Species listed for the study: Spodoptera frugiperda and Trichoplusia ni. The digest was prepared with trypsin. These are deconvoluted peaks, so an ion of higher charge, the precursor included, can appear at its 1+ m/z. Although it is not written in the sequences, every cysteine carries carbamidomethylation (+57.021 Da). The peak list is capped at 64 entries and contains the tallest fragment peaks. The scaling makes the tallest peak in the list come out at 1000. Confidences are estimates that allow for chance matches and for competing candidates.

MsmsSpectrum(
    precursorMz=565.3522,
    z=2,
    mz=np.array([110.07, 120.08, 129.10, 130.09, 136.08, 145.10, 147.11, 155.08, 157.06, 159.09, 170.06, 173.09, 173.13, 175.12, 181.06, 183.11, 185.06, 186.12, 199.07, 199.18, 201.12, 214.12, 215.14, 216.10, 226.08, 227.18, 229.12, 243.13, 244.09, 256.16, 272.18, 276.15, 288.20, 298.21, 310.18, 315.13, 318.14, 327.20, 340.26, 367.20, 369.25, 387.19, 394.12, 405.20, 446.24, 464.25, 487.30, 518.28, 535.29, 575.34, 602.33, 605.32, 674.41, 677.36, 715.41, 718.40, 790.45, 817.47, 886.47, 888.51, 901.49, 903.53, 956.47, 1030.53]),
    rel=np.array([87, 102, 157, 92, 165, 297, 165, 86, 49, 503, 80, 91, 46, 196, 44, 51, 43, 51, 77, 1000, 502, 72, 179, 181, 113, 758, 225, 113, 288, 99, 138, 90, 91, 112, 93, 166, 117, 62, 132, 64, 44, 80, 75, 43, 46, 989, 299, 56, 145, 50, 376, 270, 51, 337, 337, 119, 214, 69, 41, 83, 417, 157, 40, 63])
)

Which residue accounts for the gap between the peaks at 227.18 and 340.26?
The peaks are 113.08 apart, matching leucine or isoleucine (L/I) with residue mass 113.08.

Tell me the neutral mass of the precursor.
Applying (m/z − 1.00728) × 2 yields 1128.690 Da.

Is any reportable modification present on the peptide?
No, there is none to report.

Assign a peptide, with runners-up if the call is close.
{"LIILAAAPGYK": "99%"}

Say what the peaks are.
147.11 -> y1, 310.18 -> y2, 367.20 -> y3, 464.25 -> y4, 535.29 -> y5, 677.36 -> y7, 790.45 -> y8, 903.53 -> y9, 227.18 -> b2, 340.26 -> b3, 129.10 -> y1-H2O, 130.09 -> y1-NH3, 446.24 -> y4-H2O, 199.18 -> a2, 214.12 -> internal AAA, 256.16 -> internal LAA, 298.21 -> internal ILA, 318.14 -> internal PGY, 327.20 -> internal LAAA, 369.25 -> internal ILAA, 136.08 -> imm. Y

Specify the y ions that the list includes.
y1, y2, y3, y4, y5, y7, y8 and y9.

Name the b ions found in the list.
b2 and b3.

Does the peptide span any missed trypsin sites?
Zero.

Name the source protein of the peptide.
DNA (cytosine-5)-methyltransferase (LOC118268867, A0A9R0DYY3, Spodoptera frugiperda), residues 1156 to 1166; the same sequence is also encoded elsewhere (other genes: 1).